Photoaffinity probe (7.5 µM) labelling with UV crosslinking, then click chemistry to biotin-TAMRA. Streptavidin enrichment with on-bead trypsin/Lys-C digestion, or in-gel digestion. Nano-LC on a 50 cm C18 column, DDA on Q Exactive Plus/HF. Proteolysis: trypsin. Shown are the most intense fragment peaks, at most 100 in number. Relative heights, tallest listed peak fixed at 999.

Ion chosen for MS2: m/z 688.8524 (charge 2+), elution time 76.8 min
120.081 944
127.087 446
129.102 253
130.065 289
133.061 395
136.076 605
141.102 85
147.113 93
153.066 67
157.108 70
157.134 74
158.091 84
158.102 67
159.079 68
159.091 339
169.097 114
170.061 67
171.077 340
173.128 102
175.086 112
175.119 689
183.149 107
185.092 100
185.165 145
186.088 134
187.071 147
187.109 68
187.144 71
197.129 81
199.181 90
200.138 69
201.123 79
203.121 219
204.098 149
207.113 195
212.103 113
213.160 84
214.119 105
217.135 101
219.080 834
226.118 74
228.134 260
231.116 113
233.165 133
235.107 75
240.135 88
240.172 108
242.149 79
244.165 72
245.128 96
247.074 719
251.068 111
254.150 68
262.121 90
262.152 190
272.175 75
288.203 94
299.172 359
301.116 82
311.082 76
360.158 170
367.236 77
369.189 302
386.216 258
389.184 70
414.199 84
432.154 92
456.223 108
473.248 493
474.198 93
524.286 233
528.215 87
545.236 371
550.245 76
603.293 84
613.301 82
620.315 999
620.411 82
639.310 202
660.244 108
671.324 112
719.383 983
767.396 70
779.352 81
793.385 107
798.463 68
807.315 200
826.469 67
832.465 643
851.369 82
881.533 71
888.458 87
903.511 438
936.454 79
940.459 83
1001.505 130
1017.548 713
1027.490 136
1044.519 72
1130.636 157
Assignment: DMINALVFSPNR (99%)
Mods: none | Calculated mass: 1375.6918 Da | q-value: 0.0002
Fragment matches:
y1: 175.119
y3: 386.216
y4: 473.248
y5: 620.315
y6: 719.383
y7: 832.465
y8: 903.511
y9: 1017.548
y10: 1130.636
b2: 247.074
b3: 360.158
b4: 474.198
b5: 545.236
y1-H2O: 157.108
y1-NH3: 158.091
y3-NH3: 369.189
y4-NH3: 456.223
y5-NH3: 603.293
b5-NH3: 528.215
a2: 219.080
int. SP: 185.092
int. LV-CO: 185.165
int. NA: 186.088
int. IN-CO: 200.138
int. FS-CO: 207.113
int. PN: 212.103
int. LV: 213.160
int. IN: 228.134
int. FS: 235.107
int. INA: 299.172
imm(F): 120.081